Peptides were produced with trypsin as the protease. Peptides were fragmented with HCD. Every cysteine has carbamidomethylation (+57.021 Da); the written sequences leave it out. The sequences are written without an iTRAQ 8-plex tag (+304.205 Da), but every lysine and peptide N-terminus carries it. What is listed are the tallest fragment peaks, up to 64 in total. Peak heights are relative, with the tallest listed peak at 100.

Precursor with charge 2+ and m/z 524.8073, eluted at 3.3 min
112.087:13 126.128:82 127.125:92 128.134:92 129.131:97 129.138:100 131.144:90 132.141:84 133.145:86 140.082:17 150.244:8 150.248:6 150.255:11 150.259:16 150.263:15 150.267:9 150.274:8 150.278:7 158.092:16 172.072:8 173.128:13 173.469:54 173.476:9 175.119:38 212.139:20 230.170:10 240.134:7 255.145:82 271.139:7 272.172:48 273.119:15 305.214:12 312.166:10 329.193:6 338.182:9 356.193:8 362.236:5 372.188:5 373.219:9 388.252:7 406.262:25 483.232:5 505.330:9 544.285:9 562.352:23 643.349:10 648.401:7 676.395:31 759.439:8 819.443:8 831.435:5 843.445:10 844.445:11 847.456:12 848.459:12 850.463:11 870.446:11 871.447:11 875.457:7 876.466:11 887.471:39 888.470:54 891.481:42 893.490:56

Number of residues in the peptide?
Number of residues: 7.

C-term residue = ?
It is arginine (R).

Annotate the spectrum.
imm R-NH3 = 112.087, y1-NH3 = 158.092, y1 = 175.119, y2-NH3 = 255.145, y2 = 272.172, whole tag = 305.214, y3-NH3 = 356.193, y3 = 373.219, b1 = 406.262, b2 = 505.330, y5 = 544.285, b3 = 562.352, y6 = 643.349, a4 = 648.401, b4 = 676.395, b5-H2O = 759.439

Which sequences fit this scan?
{"TVGNTPR": "firm, 99%"}